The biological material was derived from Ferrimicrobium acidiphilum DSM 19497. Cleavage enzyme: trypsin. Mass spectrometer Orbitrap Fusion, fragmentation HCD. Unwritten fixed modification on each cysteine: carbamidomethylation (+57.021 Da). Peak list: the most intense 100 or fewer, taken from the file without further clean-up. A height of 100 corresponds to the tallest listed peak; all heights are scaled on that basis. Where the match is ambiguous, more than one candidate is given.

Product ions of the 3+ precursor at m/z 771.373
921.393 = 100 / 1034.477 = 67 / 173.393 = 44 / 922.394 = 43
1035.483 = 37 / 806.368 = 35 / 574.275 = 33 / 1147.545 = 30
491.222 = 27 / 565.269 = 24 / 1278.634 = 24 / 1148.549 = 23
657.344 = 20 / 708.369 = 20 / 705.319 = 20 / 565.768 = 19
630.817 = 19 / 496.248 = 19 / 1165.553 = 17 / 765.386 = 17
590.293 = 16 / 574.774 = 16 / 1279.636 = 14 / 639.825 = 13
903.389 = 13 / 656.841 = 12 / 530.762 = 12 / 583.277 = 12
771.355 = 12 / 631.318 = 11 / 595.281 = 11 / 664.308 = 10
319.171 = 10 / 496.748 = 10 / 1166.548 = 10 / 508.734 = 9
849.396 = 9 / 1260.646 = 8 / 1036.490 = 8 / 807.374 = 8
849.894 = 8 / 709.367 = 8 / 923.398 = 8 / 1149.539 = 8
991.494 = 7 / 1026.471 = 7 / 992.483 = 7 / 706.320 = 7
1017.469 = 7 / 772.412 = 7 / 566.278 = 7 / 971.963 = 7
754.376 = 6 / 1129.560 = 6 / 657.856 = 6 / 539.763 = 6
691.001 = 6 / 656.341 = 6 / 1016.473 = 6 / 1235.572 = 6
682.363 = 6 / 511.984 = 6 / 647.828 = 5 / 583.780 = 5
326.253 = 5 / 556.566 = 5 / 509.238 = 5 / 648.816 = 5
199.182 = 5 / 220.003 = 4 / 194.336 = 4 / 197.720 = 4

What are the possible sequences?
IGSHAEIGPESSLIDTDVGDGSR
Probability: 0.99

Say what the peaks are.
y3 +GSR = 319.171 | y5 +GD = 491.222 | y6 +V = 590.293 | y7 +D = 705.319 | y8 +T = 806.368 | y9 +D = 921.393 | y10 +I = 1034.477 | y11 +L = 1147.545 | y11 2+ = 574.275 | b6 = 595.281 | b7 +I = 708.369 | b8 +G = 765.386 | b10 +PE = 991.494 | b10 2+ = 496.248 | b11 2+ +S = 539.763 | b12 +S = 1165.553 | b12 2+ = 583.277 | b13 +L = 1278.634 | b13 2+ = 639.825 | y9-H2O = 903.389 | y10-H2O = 1016.473 | y10-NH3 = 1017.469 | y10-H2O 2+ = 508.734 | y11-H2O = 1129.560 | y11-H2O 2+ = 565.269 | b11-H2O 2+ = 530.762 | b13-H2O = 1260.646 | b13-H2O 2+ = 630.817 | b10 2+ 13C = 496.748 | y10-H2O 2+ 13C = 509.238 | y11-H2O 2+ 13C = 565.768 | y11 2+ 13C = 574.774 | b12 2+ 13C = 583.780 | b13-H2O 2+ 13C = 631.318 | y7 13C = 706.320 | b7 13C = 709.367 | y8 13C = 807.374 | y9 13C = 922.394 | y9 13C2 = 923.398 | y10 13C = 1035.483 | y10 13C2 = 1036.490 | y11 13C = 1148.549 | b12 13C = 1166.548 | b13 13C = 1279.636